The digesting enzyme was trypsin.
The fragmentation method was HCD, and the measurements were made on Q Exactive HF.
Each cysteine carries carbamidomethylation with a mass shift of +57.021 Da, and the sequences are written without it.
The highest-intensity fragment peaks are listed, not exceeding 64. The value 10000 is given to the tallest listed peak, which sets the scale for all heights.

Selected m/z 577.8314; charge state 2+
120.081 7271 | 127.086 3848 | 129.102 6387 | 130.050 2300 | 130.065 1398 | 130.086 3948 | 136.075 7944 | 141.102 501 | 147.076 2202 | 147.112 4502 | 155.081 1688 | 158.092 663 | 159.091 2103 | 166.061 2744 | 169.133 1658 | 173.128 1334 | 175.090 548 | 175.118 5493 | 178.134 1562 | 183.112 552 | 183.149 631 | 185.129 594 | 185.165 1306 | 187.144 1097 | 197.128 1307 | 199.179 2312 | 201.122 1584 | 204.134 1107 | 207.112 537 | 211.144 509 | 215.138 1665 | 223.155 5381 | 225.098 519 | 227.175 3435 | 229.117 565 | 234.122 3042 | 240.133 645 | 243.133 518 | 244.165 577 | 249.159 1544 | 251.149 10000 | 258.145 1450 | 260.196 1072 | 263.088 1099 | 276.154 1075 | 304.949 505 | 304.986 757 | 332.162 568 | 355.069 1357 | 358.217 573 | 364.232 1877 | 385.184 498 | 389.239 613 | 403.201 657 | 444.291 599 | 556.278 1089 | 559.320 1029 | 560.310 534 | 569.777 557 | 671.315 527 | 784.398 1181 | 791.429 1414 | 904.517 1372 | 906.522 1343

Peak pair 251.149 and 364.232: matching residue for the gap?
Gap 113.083: leucine or isoleucine (L/I), residue mass 113.084.

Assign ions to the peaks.
m/z 147.112: y1 +K
m/z 276.154: y2 +E
m/z 389.239: y3 +L
m/z 791.429: y7
m/z 904.517: y8 +I
m/z 251.149: b2 +LH
m/z 364.232: b3 +I
m/z 129.102: y1-H2O
m/z 130.086: y1-NH3
m/z 258.145: y2-H2O
m/z 223.155: a2
m/z 332.162: int ISM
m/z 403.201: int SMLA

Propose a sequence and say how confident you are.
#1 LHISMLALEK - 0.99

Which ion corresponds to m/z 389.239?
m/z: 389.239 | Ion: y3 | Description: the last 3 residues (LEK), charge 1+

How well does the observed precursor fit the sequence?
The m/z should be 577.8337 in theory, so the error is -4.0 ppm.

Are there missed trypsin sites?
No, none.